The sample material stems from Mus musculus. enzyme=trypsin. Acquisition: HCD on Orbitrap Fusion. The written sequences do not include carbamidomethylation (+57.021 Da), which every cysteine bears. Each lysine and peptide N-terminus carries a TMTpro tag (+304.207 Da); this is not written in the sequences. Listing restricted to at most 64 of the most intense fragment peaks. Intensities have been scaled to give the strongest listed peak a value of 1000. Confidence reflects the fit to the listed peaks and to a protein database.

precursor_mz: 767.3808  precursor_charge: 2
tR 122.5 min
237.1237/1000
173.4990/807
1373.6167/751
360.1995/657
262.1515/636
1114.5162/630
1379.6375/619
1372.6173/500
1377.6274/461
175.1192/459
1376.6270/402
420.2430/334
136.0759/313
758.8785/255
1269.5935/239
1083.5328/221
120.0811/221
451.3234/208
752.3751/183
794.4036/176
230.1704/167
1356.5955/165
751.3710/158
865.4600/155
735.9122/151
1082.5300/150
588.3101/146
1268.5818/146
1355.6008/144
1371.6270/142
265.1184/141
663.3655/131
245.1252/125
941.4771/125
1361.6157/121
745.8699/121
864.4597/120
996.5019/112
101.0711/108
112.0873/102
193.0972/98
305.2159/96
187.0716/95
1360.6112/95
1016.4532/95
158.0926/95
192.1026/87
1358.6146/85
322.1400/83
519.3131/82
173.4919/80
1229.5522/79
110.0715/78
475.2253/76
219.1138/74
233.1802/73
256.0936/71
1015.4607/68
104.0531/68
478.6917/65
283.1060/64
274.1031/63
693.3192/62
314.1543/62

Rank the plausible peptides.
DVSGMFTTESR
Chance of being right: 0.99

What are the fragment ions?
  104.0531 M immonium
  112.0873 R-NH3 immonium
  120.0811 F immonium
  158.0926 y(1)-NH3
  175.1192 y(1)
  245.1252 y(2)-NH3
  262.1515 y(2)
  305.2159 intact tag
  420.2430 b(1)
  519.3131 b(2)
  663.3655 b(4)
  758.8785 parent-NH3++
  794.4036 b(5)
  941.4771 b(6)
  1015.4607 y(9)
  1114.5162 y(10)

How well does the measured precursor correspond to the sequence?
Referenced to the computed m/z of 767.3806, the error is +0.3 ppm.

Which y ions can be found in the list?
y1, y2, y9 and y10.

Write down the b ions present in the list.
b1, b2, b4, b5 and b6.

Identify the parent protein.
Cleavage and polyadenylation specificity factor subunit 1 (Cpsf1, Q9EPU4), residues 701 to 711.